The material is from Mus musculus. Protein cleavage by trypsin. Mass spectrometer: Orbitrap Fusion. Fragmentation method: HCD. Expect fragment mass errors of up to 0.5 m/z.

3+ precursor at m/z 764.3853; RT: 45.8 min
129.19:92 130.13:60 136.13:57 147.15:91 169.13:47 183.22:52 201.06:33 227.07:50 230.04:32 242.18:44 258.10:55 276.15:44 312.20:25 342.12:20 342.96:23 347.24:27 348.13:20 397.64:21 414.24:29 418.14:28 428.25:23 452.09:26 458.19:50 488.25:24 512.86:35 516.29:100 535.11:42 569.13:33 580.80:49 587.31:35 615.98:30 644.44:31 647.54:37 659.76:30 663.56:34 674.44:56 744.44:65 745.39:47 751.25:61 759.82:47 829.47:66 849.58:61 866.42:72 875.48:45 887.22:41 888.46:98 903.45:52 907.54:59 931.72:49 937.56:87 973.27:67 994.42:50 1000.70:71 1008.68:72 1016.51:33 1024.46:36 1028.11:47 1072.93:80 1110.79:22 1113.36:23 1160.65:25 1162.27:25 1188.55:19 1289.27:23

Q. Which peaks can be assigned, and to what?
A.
m/z 147.15: y1 +K
m/z 276.15: y2 +E
m/z 347.24: y3 +A
m/z 418.14: y4 +A
m/z 888.46: y16²⁺
m/z 994.42: y18²⁺ +PD
m/z 663.56: y18³⁺
m/z 516.29: b4
m/z 644.44: b5 +Q
m/z 659.76: b10²⁺
m/z 535.11: b13³⁺ +GNL
m/z 866.42: b14²⁺ +E
m/z 937.56: b16²⁺ +AA
m/z 973.27: b17²⁺ +A
m/z 1008.68: b18²⁺ +A
m/z 129.19: y1-H2O
m/z 488.25: a4
m/z 1072.93: y19²⁺ or b19²⁺

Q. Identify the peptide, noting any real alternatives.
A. FRPDQRFLEEGNLEAAAAEK
Probability correct: 0.99

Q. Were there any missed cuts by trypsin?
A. 1 found, after R6.

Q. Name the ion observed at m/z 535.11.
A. The peak at m/z 535.11 is b13³⁺: the first 13 residues (FRPDQRFLEEGNL), charge 3+.

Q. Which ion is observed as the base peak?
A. m/z 516.29 represents b4, namely the first 4 residues (FRPD), charge 1+.